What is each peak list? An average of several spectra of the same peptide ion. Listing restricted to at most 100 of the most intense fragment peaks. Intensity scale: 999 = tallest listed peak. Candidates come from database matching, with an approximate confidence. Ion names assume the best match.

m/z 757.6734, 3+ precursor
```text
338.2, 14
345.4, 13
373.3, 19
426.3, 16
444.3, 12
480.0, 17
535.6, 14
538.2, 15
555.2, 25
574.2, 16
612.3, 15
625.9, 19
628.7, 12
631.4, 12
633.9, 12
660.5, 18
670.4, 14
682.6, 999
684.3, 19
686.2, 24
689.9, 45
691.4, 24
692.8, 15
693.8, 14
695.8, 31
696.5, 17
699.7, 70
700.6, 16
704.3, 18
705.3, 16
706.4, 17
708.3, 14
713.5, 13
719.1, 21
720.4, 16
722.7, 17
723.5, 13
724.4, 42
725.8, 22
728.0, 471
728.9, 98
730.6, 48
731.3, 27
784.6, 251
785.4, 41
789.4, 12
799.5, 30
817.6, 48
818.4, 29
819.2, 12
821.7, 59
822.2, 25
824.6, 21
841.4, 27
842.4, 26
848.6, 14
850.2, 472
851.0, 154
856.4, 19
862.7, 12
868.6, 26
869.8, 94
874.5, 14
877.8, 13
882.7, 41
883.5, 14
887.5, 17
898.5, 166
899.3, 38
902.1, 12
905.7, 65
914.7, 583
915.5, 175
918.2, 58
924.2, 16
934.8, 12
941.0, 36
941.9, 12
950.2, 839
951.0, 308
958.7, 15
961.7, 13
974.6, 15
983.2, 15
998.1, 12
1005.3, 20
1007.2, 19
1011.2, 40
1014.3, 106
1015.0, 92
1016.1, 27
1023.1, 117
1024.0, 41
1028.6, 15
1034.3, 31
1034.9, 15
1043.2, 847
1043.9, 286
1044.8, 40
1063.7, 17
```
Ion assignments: b6-H2O = 555.2, b7-H2O = 686.2, y12²⁺ = 728.0, y13²⁺ = 784.6, y14²⁺ = 850.2, y15²⁺ = 914.7, y16²⁺ = 950.2, y17²⁺ = 1014.3, y18²⁺ = 1043.2
Top candidate: GEGEAEMLGFYEAM(ox)QNHTIK
Confidence in the match: secure
Not ruled out: -
Modified residues: oxidation on M14 | Molecular formula: C97H147N25O34S2 | Share of listed intensity explained: 45% | Backbone bonds with an ion: 7 of 19

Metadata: Sample species: Escherichia coli. The fragments were produced by CID. The fragment scans are low resolution (about ±0.5 m/z).